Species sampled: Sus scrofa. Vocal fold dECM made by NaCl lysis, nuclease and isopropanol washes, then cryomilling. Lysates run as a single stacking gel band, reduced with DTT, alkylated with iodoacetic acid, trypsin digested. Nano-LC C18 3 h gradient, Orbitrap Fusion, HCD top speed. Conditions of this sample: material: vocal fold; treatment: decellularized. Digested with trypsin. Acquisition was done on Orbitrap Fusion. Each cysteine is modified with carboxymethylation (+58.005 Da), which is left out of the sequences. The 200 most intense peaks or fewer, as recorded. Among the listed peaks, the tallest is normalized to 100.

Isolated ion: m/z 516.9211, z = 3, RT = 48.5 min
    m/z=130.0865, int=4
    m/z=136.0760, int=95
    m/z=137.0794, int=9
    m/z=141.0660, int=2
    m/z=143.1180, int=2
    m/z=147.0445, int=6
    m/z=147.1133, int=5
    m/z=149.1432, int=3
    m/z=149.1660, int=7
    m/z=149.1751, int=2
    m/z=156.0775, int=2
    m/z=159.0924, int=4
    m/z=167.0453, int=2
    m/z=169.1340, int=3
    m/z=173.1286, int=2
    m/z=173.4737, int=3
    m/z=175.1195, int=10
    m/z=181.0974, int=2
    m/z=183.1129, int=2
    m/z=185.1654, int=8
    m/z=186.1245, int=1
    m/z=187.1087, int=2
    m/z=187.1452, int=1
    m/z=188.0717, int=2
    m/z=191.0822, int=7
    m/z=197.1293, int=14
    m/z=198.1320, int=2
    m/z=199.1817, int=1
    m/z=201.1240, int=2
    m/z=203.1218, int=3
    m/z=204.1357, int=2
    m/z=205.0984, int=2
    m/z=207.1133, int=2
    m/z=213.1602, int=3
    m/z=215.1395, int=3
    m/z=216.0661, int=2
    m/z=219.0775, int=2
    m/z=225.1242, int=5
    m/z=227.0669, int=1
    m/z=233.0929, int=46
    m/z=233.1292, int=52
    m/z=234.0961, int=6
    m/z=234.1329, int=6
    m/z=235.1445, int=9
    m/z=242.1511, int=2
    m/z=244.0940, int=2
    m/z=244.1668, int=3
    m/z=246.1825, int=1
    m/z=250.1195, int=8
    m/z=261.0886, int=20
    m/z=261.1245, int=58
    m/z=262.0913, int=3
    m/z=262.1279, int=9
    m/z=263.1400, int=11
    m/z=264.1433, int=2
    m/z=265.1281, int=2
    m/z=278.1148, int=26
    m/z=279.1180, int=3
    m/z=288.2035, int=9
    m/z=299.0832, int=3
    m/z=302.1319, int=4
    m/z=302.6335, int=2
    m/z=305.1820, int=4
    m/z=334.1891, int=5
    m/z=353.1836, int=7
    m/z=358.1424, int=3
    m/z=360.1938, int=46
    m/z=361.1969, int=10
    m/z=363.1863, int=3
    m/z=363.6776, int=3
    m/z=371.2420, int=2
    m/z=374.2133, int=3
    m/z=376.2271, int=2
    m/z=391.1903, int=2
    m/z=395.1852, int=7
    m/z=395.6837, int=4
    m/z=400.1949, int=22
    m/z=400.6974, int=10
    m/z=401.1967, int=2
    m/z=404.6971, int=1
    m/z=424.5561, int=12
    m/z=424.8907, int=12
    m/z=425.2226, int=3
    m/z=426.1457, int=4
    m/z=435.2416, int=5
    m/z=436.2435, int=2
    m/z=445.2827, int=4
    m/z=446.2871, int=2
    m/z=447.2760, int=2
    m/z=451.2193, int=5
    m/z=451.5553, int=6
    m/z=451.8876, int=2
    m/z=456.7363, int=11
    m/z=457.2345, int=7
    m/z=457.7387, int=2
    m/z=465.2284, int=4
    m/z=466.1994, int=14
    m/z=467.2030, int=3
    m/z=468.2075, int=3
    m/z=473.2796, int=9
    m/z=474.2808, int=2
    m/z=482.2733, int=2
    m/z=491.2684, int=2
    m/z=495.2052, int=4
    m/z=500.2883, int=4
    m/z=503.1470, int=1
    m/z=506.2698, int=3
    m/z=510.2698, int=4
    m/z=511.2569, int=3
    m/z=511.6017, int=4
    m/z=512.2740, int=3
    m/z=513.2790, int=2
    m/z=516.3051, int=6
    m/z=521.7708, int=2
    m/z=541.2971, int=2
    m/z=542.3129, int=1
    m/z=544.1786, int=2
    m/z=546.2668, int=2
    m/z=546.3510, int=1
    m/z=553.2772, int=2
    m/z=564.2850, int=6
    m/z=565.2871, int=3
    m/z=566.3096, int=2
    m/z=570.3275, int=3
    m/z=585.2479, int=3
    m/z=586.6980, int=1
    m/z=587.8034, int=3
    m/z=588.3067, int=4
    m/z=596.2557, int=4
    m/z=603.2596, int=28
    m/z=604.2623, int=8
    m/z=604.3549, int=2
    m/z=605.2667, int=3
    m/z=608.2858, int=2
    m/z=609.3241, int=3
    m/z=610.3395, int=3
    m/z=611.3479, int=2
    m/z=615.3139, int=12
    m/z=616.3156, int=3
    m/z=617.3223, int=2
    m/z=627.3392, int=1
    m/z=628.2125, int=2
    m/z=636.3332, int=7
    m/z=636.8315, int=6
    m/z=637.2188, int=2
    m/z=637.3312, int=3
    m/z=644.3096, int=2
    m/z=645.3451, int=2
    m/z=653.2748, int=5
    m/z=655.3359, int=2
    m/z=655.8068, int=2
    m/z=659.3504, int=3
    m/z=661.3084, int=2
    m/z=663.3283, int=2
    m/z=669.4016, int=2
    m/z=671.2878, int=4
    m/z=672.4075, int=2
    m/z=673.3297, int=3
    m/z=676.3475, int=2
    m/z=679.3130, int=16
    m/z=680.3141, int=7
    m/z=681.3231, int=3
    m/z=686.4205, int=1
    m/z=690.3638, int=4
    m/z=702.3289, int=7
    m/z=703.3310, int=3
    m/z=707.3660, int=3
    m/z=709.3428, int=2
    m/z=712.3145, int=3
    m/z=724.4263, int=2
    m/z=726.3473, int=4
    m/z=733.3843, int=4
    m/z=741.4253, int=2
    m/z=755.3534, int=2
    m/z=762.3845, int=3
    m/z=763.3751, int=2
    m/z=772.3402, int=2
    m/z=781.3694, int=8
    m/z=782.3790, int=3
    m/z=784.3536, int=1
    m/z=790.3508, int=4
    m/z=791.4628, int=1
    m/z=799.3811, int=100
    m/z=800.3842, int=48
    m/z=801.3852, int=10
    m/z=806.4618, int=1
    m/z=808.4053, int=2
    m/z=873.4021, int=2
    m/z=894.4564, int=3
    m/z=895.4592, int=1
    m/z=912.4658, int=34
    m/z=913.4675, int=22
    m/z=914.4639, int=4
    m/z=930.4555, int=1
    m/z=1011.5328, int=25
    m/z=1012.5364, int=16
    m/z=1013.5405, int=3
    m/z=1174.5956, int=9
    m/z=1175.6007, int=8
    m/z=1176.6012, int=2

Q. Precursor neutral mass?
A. By the relation M = (m/z − 1.00728) × 3, M is 1547.741 Da.

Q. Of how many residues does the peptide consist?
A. Residue count: 13.

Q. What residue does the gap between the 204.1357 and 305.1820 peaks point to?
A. For a gap of 101.0463, the match is threonine (T), with residue mass 101.0477.

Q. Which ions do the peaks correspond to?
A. 147.1133 (y1 +K), 204.1357 (y2 +G), 305.1820 (y3 +T), 466.1994 (y4 +C), 603.2596 (y5 +H), 302.1319 (y5^2), 702.3289 (y6 +V), 799.3811 (y7 +P), 400.1949 (y7^2), 912.4658 (y8 +L), 456.7363 (y8^2), 1011.5328 (y9 +V), 506.2698 (y9^2), 1174.5956 (y10 +Y), 587.8034 (y10^2), 636.3332 (y11^2 +P), 424.5561 (y11^3), 278.1148 (b2 +YN), 130.0865 (y1-NH3), 186.1245 (y2-H2O), 187.1087 (y2-NH3), 585.2479 (y5-H2O), 781.3694 (y7-H2O), 391.1903 (y7-H2O^2), 894.4564 (y8-H2O), 261.0886 (b2-NH3), 358.1424 (b3-NH3), 250.1195 (a2), 169.1340 (internal-PV-CO), 185.1654 (internal-VL-CO), 197.1293 (internal-PV), 213.1602 (internal-VL), 233.1292 (internal-PY-CO), 235.1445 (internal-YV-CO), 261.1245 (internal-PY), 263.1400 (internal-YV), 299.0832 (internal-HC), 334.1891 (internal-PVH), 360.1938 (internal-PYV), 376.2271 (internal-YVL), 447.2760 (internal-LPVH), 473.2796 (internal-PYVL), 495.2052 (internal-PVHC), 570.3275 (internal-PYVLP), 596.2557 (internal-PVHCT), 653.2748 (internal-PVHCTG), 669.4016 (internal-PYVLPV), 136.0760 (imm(Y)), 137.0794 (imm(Y) 13C), 198.1320 (internal-PV 13C), 234.1329 (internal-PY-CO 13C), 262.0913 (b2-NH3 13C), 262.1279 (internal-PY 13C), 264.1433 (internal-YV 13C), 279.1180 (b2 13C), 302.6335 (y5^2 13C), 361.1969 (internal-PYV 13C), 400.6974 (y7^2 13C), 401.1967 (y7^2 13C2), 424.8907 (y11^3 13C), 425.2226 (y11^3 13C2), 457.2345 (y8^2 13C), 457.7387 (y8^2 13C2), 467.2030 (y4 13C), 474.2808 (internal-PYVL 13C), 588.3067 (y10^2 13C), 604.2623 (y5 13C), 605.2667 (y5 13C2), 636.8315 (y11^2 13C), 637.3312 (y11^2 13C2), 703.3310 (y6 13C), 782.3790 (y7-H2O 13C), 800.3842 (y7 13C), 801.3852 (y7 13C2), 895.4592 (y8-H2O 13C), 913.4675 (y8 13C), 914.4639 (y8 13C2), 1012.5364 (y9 13C), 1013.5405 (y9 13C2), 1175.6007 (y10 13C), 1176.6012 (y10 13C2)

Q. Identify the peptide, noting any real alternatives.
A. YNPYVLPVHCTGK (99%)